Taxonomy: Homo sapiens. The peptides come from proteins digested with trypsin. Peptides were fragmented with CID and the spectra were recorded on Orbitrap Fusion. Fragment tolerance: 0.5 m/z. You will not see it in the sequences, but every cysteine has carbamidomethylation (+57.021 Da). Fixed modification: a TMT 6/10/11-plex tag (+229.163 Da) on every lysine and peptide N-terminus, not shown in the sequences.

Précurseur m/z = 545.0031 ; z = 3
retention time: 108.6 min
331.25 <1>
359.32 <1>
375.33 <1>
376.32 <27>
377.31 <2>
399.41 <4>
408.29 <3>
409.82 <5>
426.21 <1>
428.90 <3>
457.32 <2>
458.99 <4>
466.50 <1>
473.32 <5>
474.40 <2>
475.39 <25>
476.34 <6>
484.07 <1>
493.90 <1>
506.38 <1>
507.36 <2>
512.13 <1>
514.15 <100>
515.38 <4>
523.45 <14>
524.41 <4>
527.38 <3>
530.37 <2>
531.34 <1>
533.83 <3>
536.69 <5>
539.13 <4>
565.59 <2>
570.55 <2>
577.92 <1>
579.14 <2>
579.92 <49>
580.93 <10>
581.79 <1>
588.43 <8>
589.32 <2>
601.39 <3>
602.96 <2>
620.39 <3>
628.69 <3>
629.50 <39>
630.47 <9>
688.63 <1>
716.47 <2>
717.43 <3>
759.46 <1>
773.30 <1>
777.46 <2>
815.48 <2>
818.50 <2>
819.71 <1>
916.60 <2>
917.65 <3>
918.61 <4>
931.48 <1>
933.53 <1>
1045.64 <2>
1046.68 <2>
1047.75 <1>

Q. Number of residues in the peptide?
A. Peptide length = 10 residues.

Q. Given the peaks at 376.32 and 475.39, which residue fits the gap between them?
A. The gap is 99.07, which matches valine (V), residue mass 99.07.

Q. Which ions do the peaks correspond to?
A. y1 (376.32), y2 (475.39), y2 iso1 (476.34), b7-18^2+ (514.15), b7^2+ (523.45), b8^2+ (579.92), y3 (588.43), y3 iso1 (589.32), b7 (1045.64)

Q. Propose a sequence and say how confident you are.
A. FPLIQGCLVK
Estimated confidence: confident
Other possibilities: n/a